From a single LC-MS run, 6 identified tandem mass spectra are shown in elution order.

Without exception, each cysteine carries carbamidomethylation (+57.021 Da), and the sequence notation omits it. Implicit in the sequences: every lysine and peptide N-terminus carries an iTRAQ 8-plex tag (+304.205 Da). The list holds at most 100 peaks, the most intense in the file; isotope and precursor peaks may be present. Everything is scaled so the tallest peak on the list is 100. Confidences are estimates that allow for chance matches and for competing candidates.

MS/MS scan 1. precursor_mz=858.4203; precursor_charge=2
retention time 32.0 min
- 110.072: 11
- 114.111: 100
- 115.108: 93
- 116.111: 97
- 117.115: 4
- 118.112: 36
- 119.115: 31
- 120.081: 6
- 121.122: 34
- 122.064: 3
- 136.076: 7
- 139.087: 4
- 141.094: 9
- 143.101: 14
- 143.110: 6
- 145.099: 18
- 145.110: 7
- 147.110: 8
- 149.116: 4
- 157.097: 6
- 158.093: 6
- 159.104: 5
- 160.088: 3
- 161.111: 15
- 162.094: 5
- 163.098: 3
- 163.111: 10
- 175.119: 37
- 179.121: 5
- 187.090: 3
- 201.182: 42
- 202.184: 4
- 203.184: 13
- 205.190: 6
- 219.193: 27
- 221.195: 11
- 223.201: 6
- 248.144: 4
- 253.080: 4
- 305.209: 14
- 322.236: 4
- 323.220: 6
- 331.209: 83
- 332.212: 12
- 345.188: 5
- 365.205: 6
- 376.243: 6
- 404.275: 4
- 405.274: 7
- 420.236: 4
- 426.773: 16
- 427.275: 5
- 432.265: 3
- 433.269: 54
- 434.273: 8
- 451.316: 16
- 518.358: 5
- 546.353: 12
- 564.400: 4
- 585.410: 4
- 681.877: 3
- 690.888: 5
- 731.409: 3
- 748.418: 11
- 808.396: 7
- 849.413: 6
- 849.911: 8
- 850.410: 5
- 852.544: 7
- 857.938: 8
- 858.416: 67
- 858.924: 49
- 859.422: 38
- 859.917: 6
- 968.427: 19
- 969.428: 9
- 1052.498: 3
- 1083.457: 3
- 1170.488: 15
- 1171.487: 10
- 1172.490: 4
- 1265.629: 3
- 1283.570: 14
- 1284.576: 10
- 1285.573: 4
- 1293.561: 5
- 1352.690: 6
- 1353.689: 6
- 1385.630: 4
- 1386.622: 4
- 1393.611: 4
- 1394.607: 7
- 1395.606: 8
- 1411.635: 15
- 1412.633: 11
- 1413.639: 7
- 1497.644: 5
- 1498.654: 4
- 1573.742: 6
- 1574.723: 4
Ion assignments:
ion	m/z
y1	175.12
y3	331.21
y8	808.40
y9	968.43
y10	1083.46
y11	1170.49
y12	1283.57
b1	433.27
b2	546.35
b4	748.42
b7	1052.50
b10	1385.63
y1-NH3	158.09
a1	405.27
a2	518.36
prec-H2O++	849.41
prec-NH3++	849.91
prec++	858.42
reporter	114.11
reporter	115.11
reporter	116.11
reporter	117.12
reporter	118.11
reporter	119.12
reporter	121.12
y3 iso1	332.21
b1 iso1	434.27
prec-NH3++ iso1	850.41
prec++ iso1	858.92
prec++ iso2	859.42
prec++ iso3	859.92
y9 iso1	969.43
y11 iso1	1171.49
y11 iso2	1172.49
y12 iso1	1284.58
y12 iso2	1285.57
b10 iso1	1386.62
Best hit: QISDCGSFADGVR (near certain)
Mods: only the fixed ones
Taxon: Penaeus vannamei

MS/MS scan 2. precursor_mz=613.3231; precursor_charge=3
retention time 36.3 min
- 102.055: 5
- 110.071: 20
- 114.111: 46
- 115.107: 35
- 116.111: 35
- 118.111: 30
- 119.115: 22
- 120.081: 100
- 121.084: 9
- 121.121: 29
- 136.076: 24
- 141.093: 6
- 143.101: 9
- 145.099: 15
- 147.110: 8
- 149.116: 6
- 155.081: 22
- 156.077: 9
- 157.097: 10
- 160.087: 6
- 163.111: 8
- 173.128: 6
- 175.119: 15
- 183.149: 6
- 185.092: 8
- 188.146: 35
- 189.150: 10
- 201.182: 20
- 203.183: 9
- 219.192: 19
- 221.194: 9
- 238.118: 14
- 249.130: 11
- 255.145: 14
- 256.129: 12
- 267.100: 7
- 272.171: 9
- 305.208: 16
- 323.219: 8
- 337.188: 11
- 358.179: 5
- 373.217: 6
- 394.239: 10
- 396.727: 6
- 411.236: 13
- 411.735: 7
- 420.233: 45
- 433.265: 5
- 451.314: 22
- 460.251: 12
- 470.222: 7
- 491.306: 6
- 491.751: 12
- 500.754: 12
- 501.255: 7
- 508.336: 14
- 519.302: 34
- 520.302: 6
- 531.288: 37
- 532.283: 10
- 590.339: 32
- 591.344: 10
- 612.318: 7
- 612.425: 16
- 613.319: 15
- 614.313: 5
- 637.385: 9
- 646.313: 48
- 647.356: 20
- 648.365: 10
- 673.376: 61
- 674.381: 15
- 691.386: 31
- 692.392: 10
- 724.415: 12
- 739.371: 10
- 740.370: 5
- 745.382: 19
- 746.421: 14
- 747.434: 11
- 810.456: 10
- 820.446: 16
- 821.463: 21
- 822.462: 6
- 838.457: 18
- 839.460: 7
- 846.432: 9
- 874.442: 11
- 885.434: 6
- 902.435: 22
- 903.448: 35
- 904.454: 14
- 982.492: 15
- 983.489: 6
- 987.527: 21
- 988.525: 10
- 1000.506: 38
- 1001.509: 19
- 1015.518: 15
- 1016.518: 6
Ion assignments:
ion	m/z
y1	175.12
y2	272.17
y3	373.22
y4	460.25
y5	531.29
y6	646.31
y7	745.38
y8	846.43
y9	903.45
y10	1000.51
y10++	500.75
b1	420.23
b2	519.30
b3	590.34
b4	691.39
b5	838.46
y2-NH3	255.15
y9-H2O	885.43
y10-H2O	982.49
y10-H2O++	491.75
b4-H2O	673.38
b5-H2O	820.45
a2	491.31
prec+++	613.32
internal-PG	155.08
internal-PGT-H2O	238.12
internal-PGT	256.13
internal-PGTVD	470.22
reporter	114.11
reporter	115.11
reporter	116.11
reporter	118.11
reporter	119.12
reporter	121.12
y10++ iso1	501.26
b2 iso1	520.30
b3 iso1	591.34
b4-H2O iso1	674.38
b4 iso1	692.39
b5 iso1	839.46
y9 iso1	904.45
y10-H2O iso1	983.49
y10 iso1	1001.51
Best hit: DVATFPGTVDASTPR (near certain)
Mods: only the fixed ones

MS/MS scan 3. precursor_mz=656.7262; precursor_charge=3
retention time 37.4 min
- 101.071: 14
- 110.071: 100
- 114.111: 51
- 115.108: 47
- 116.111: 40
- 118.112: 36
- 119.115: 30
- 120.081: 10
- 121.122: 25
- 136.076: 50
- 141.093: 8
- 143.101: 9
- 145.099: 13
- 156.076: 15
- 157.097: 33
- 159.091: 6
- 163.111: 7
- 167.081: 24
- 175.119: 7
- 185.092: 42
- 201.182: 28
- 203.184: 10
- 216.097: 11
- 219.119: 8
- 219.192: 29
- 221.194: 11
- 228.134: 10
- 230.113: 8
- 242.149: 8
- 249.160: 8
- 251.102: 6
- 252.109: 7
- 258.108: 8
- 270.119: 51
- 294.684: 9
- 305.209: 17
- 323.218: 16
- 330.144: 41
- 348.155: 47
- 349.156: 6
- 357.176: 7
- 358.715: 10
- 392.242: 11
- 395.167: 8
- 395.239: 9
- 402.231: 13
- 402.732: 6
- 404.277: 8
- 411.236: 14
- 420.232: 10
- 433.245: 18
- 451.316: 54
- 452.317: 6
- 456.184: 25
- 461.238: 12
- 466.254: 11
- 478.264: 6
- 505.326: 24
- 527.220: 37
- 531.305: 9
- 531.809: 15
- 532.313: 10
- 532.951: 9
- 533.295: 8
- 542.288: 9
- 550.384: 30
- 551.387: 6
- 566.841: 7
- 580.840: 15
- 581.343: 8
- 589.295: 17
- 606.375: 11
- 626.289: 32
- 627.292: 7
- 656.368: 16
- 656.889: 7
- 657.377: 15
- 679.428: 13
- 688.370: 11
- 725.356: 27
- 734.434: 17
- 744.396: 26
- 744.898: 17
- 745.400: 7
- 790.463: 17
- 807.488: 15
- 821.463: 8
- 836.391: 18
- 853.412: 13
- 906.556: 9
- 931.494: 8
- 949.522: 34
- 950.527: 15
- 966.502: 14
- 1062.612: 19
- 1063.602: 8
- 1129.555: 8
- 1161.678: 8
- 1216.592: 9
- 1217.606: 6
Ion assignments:
ion	m/z
y1	451.32
y2	550.38
y3	679.43
y4	807.49
y5	906.56
b1	392.24
b2	505.33
b3	606.38
b4	734.43
b5	821.46
b6	949.52
b7	1062.61
b8	1161.68
y4-NH3	790.46
y4-H2O++	395.24
internal-VQE	357.18
immonium Q	101.07
reporter	114.11
reporter	115.11
reporter	116.11
reporter	118.11
reporter	119.12
reporter	121.12
y1 iso1	452.32
y2 iso1	551.39
b6 iso1	950.53
Best hit: SITQSQLVQEVK (near certain)
Mods: only the fixed ones

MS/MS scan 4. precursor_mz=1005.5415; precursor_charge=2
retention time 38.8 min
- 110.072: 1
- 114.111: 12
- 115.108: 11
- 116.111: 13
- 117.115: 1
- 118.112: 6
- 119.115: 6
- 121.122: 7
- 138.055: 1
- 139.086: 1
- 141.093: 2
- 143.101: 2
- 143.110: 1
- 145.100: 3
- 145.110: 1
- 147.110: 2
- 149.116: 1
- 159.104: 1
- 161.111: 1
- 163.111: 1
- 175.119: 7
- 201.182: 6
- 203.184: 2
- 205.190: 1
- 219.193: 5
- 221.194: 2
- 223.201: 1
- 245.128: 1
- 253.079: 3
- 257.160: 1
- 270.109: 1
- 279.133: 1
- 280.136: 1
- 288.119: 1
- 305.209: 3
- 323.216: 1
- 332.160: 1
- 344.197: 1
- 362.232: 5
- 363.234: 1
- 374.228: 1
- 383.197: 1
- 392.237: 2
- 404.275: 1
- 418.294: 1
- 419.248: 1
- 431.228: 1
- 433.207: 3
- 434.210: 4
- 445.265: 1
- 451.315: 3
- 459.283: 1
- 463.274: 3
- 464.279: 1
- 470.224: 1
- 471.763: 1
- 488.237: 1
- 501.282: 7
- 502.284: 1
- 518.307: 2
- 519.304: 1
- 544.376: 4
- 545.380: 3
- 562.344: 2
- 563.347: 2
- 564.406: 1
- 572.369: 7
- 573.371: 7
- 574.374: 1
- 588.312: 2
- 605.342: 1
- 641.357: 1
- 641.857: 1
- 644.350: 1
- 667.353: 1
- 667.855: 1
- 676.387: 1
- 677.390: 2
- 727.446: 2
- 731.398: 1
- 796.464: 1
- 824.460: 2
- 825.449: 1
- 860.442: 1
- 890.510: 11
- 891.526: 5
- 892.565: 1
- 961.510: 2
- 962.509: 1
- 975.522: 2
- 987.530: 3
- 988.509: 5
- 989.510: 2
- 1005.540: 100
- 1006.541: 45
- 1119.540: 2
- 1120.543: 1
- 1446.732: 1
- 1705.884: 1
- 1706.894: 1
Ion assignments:
ion	m/z
y1	451.32
y2	564.41
b1	362.23
b2	419.25
b5	731.40
b6	860.44
b7	988.51
b8	1119.54
reporter	114.11
reporter	115.11
reporter	116.11
reporter	117.12
reporter	118.11
reporter	119.12
reporter	121.12
b1 iso1	363.23
b7 iso1	989.51
b8 iso1	1120.54
Best hit: GGPSQEQMPMVLK (very likely)
Mods: only the fixed ones
Taxon: Penaeus vannamei

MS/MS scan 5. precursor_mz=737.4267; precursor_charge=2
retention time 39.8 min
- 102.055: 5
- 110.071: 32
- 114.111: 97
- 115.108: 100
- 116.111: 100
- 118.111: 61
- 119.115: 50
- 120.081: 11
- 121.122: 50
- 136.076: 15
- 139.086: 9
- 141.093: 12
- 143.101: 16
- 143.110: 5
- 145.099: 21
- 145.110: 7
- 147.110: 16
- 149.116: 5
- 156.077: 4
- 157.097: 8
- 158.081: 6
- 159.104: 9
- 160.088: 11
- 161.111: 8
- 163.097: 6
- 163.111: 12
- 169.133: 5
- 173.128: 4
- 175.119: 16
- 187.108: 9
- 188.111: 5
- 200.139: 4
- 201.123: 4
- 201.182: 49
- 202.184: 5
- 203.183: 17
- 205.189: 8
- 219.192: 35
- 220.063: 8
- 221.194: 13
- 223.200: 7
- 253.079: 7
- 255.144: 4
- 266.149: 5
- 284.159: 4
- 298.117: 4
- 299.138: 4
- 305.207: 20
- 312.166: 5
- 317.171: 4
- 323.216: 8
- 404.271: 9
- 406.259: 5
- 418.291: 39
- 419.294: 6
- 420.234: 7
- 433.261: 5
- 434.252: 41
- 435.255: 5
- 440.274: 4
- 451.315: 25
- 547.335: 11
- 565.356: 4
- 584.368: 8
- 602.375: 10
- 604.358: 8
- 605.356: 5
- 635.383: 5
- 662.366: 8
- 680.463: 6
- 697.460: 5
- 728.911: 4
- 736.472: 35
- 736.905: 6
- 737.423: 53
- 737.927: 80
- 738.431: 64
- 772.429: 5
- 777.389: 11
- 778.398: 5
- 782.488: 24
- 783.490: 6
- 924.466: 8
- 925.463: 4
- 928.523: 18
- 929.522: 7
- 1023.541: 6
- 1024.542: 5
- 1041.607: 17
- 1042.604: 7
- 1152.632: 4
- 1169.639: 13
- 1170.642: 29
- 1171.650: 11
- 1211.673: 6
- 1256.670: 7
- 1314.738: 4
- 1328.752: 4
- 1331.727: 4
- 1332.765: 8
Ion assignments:
ion	m/z
y1	451.32
y3	697.46
b1	434.25
b2	547.34
b3	662.37
b4	777.39
b5	924.47
b6	1023.54
a1	406.26
prec-NH3++	728.91
prec++	737.42
immonium E	102.06
reporter	114.11
reporter	115.11
reporter	116.11
reporter	118.11
reporter	119.12
reporter	121.12
b1 iso1	435.26
prec++ iso1	737.93
prec++ iso2	738.43
b4 iso1	778.40
b5 iso1	925.46
b6 iso1	1024.54
Best hit: ELDDFVK (very likely)
Mods: only the fixed ones
Taxon: Penaeus vannamei

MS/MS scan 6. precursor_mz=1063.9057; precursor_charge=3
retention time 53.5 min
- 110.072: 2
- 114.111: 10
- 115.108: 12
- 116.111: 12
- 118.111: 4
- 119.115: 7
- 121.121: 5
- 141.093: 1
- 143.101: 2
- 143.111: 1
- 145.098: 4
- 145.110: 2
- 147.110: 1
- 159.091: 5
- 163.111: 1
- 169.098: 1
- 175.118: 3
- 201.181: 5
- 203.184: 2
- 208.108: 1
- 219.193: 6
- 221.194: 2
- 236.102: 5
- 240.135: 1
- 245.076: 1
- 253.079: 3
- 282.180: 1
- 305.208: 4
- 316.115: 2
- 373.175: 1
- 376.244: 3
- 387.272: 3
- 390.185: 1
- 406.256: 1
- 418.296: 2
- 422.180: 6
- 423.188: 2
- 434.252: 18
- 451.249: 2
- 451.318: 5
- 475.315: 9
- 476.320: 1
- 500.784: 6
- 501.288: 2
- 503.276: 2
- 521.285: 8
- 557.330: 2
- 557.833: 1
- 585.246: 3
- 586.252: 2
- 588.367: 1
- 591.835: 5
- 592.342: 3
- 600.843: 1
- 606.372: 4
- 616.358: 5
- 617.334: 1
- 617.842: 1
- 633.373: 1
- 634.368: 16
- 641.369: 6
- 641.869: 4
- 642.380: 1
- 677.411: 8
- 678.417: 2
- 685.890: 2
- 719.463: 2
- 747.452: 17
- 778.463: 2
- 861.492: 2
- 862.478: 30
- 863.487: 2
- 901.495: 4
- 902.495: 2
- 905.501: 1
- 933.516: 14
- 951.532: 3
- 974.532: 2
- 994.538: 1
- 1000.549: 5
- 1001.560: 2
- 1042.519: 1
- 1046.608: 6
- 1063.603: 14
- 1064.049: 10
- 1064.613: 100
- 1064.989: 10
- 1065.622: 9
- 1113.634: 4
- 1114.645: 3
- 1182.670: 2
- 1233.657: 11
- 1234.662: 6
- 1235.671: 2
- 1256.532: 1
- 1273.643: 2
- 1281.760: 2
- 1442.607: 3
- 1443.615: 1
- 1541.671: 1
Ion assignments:
ion	m/z
y1	451.32
y3	677.41
y4	778.46
y6	994.54
y9	1233.66
y9++	617.33
b1	376.24
b2	475.32
b6	901.50
b7	1000.55
b8	1113.63
b9-H2O	1182.67
b10-H2O	1281.76
reporter	114.11
reporter	115.11
reporter	116.11
reporter	118.11
reporter	119.12
reporter	121.12
b2 iso1	476.32
y3 iso1	678.42
b6 iso1	902.50
b7 iso1	1001.56
b8 iso1	1114.65
y9 iso1	1234.66
y9 iso2	1235.67
Best hit: AVPEAEVISVADEAASIPAASETPEK (near certain)
Mods: only the fixed ones
Taxon: Penaeus vannamei

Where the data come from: Organism(s): Penaeus vannamei. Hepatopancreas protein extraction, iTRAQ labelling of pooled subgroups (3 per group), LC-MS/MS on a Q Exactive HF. Digestion of the proteins employed trypsin. The experiment used Q Exactive HF as its mass spectrometer.